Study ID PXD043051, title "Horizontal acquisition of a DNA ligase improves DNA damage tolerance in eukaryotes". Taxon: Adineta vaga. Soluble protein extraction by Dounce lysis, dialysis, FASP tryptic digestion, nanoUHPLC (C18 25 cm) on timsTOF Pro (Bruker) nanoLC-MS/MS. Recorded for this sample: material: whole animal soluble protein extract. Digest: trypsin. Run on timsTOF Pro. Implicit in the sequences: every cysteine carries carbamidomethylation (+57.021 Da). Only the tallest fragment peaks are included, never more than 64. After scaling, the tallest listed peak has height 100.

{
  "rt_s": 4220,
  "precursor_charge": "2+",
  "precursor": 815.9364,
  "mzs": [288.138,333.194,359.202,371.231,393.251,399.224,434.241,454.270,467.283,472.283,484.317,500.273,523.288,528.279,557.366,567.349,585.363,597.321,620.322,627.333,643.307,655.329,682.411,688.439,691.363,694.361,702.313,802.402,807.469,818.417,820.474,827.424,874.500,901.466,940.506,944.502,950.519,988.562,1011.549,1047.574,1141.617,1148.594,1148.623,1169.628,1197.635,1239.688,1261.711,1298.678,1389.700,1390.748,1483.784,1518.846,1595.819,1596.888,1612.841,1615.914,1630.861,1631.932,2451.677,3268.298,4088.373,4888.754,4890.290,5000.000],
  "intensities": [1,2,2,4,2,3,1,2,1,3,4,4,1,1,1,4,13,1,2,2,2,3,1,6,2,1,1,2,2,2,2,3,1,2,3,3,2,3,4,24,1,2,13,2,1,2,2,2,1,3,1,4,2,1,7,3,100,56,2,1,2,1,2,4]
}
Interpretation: LREEDALIAWTWK
Chance of being right: 90%
Modified residues: none
Theoretical neutral mass: 1629.8515 Da
Precursor error: +4.1 ppm
Intensity explained: 38%
Bonds covered: 7 of 12
Order taken from the database: L1-E4, A6-L7, W12-K13
Matched peaks:
333.194: y2
434.241: y3
528.279: b4
620.322: y4
643.307: b5
691.363: y5
827.424: b7
940.506: b8
988.562: y8
1011.549: b9
1169.628: a10
1197.635: b10
1298.678: b11
1630.861: prec
Likely co-fragmented peptide: LKELTPMMPVVFVK/2 at m/z 816.47, with b3 371.231, y3 393.251, b4 484.317, b5 585.363, b6 682.411, y6 688.439, b8 944.502, y8 950.519, y9 1047.574, y10 1148.623, b11 1239.688, y11 1261.711, y12 1390.748, y13 1518.846